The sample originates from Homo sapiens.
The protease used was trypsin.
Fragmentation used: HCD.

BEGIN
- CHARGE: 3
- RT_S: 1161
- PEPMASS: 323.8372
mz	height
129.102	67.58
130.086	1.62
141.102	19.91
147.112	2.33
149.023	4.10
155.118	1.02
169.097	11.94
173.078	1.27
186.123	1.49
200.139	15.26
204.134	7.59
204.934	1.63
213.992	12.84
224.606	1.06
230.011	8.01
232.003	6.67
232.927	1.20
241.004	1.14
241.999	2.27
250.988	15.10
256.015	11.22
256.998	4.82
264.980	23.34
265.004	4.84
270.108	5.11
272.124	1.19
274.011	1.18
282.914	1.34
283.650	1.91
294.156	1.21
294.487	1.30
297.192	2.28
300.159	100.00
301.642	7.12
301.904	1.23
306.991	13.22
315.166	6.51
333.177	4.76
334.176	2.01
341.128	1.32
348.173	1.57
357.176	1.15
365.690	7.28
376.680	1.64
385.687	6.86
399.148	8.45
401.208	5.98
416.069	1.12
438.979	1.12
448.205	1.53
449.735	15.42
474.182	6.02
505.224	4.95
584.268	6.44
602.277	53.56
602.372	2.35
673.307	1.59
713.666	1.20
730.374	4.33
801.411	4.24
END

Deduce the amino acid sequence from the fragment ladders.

At charge 3+, a precursor m/z of 323.8372 gives a neutral mass of 968.490 Da.

Here is the y series, read from the C-terminus and starting from water plus a proton (19.018):
y1 147.112: +128.094 = K
y2 204.134: +57.022 = G
y3 333.177: +129.043 = E
y4 448.205: +115.028 = D
y5 505.224: +57.019 = G
y6 602.277: +97.053 = P
y7 730.374: +128.097 = K
y8 801.411: +71.037 = A
The last y ion falls 168.09 short of MH+, which corresponds to a gap that could be A + P

Partial sequence: (168.09 Da)AKPGDEGK.

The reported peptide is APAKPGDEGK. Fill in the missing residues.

168.09 = AP (calculated 168.090)
Peptide mass: 968.493 Da (calculated).

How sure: confident, 99%
Fragment annotation: y(1)-18 at 129.102 | y(1)-17 at 130.086 | a(2) at 141.102 | y(1) at 147.112 | b(2) at 169.097 | y(2)-18 at 186.123 | y(2) at 204.134 | y(4)^2+ at 224.606 | int. PGD at 270.108 | int. PAK at 297.192 | y(9)^3+ at 300.159 | y(6)^2+ at 301.642 | y(3)-18 at 315.166 | y(3) at 333.177 | y(7)-17^2+ at 357.176 | y(7)^2+ at 365.690 | y(8)^2+ at 401.208 | y(4) at 448.205 | y(9)^2+ at 449.735 | y(5) at 505.224 | y(6)-18 at 584.268 | y(6) at 602.277 | y(7) at 730.374 | y(8) at 801.411